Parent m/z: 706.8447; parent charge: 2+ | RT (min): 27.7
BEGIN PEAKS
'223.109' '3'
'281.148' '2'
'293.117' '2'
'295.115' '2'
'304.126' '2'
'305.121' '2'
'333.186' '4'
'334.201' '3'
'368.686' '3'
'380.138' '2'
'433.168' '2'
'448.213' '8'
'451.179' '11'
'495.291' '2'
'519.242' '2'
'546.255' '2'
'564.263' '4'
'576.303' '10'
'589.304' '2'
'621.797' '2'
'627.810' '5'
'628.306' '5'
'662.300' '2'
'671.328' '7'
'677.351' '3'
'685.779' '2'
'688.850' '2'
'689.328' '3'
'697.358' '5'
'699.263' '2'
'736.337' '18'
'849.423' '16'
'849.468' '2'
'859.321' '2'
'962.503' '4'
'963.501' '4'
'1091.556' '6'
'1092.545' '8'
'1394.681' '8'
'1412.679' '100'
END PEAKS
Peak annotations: 333.19 -> y(3) +GTR, 448.21 -> y(4) +D, 576.30 -> y(5) +K, 736.34 -> y(6) +C[Carbamidomethyl], 849.42 -> y(7) +L, 962.50 -> y(8) +L, 1091.56 -> y(9) +E, 627.81 -> y(10)++ +Y, 671.33 -> y(11)++ +S, 451.18 -> b(4), 564.26 -> b(5) +L, 677.35 -> b(6) +L, 304.13 -> b(3)-H2O, 433.17 -> b(4)-H2O, 546.26 -> b(5)-H2O, 1412.68 -> p, 628.31 -> y(10)++ isotope, 963.50 -> y(8) isotope
Possible identities:
1. ASYELLC[Carbamidomethyl]KDGTR 99%
PTMs: carbamidomethylation on C7; Elemental formula: C59H97N17O21S; Calculated mass: 1411.6766 Da; Precursor error: -1.2 ppm; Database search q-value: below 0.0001; Order not fixed by the main ion series: G10-R12

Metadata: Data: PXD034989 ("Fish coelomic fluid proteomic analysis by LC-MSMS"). Peptides were generated by digestion with trypsin. The experiment used timsTOF Pro as its mass spectrometer.